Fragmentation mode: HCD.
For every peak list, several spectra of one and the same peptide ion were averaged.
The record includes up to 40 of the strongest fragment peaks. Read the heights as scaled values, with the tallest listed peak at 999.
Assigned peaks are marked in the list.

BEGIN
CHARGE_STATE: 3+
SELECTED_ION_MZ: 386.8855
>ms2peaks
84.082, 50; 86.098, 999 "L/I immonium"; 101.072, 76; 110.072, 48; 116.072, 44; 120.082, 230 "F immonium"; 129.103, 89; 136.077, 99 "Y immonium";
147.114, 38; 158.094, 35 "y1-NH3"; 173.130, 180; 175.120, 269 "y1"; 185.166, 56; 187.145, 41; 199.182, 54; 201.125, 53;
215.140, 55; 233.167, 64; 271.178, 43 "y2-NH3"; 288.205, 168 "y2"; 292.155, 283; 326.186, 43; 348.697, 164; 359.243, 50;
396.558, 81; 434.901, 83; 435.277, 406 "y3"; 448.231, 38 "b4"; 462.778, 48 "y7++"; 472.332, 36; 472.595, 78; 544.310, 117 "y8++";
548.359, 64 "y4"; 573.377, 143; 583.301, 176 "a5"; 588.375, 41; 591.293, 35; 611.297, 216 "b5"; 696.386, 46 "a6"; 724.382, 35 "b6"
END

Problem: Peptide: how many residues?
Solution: 9 residues long.

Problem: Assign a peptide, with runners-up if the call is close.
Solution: AYRGYIFLR, 99%